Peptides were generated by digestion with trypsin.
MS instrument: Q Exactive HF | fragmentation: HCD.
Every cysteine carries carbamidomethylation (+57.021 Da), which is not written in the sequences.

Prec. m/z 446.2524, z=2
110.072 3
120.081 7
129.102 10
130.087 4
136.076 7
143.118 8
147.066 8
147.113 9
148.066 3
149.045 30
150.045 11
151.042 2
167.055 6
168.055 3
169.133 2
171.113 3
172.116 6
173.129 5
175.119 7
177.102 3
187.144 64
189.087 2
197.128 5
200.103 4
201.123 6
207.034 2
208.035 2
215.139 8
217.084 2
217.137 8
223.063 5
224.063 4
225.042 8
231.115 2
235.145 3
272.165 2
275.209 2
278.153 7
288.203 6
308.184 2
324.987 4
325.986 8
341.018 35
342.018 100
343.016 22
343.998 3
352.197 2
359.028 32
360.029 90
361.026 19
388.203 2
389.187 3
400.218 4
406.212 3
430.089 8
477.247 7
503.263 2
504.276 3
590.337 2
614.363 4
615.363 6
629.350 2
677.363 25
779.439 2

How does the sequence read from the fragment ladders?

Precursor neutral mass is 890.490 Da (m/z 446.2524, charge state 2+).

y series from the C-terminal end, starting value H2O + H+ (19.018):
y1 147.113: +128.095 = K
y2 278.153: +131.040 = M
y3 406.212: +128.059 = Q
y4 477.247: +71.035 = A
y5 590.337: +113.090 = L/I
y6 677.363: +87.026 = S
MH+ exceeds the last y ion by 214.13, corresponding to a gap that fits L/I + T (order open)

Together the steps give <214.13>SLAQMK, with each open stretch written as its mass. L stands for leucine or isoleucine, which have the same mass.

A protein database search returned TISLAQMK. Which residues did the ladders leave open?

214.13: TI, 214.132 by calculation
The whole peptide comes to 890.490 Da, against 890.490 measured.

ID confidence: 99%
Peaks accounted for: {"y1-H2O": 129.102, "y1-NH3": 130.087, "y1": 147.113, "a2": 187.144, "b2-H2O": 197.128, "b2": 215.139, "y2": 278.153, "y3-H2O": 388.203, "y3-NH3": 389.187, "internal-SLAQ": 400.218, "y3": 406.212, "y4": 477.247, "y5": 590.337, "y6": 677.363}